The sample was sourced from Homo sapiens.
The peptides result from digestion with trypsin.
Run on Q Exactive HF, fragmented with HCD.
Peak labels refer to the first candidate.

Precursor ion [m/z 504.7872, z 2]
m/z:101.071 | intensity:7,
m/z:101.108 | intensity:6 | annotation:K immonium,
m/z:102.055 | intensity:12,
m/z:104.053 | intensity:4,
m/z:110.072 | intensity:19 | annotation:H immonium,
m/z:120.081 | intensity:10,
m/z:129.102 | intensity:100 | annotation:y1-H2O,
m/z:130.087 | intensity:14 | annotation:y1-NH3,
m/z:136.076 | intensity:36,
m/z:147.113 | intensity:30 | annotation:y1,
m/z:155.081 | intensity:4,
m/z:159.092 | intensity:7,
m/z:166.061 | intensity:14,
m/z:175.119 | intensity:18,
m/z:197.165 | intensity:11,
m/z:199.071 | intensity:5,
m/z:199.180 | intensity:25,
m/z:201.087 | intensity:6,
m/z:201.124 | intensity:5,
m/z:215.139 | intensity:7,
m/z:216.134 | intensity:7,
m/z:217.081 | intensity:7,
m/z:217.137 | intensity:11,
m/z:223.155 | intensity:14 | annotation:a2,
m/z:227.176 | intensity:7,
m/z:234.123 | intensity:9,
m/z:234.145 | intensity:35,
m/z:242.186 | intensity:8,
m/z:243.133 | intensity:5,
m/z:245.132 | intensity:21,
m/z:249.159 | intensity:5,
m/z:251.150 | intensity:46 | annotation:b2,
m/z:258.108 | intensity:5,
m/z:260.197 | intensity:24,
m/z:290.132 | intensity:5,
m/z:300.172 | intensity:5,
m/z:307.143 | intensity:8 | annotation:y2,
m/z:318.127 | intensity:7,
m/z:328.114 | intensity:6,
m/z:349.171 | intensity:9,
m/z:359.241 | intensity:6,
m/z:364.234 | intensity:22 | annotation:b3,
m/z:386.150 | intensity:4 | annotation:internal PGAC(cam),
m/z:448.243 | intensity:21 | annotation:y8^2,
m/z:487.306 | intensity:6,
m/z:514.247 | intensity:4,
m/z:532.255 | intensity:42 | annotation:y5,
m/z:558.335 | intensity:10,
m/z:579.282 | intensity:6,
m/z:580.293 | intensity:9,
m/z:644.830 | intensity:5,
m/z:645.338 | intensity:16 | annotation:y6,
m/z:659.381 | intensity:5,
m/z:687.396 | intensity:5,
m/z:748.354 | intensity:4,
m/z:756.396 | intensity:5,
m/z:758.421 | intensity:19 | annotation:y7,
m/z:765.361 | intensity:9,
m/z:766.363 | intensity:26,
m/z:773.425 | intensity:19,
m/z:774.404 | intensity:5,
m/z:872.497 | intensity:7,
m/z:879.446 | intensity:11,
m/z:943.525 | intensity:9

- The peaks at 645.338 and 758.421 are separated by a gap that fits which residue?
  Peak-to-peak difference 113.083; matches leucine or isoleucine (L/I), residue mass 113.084.

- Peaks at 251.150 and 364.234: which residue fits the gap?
  For a gap of 113.084, the match is leucine or isoleucine (L/I), with residue mass 113.084.

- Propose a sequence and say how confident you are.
  1. LHLLPGAC(cam)K (confidence 0.99)

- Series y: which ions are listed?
  y1, y2, y5, y6, y7 and y8.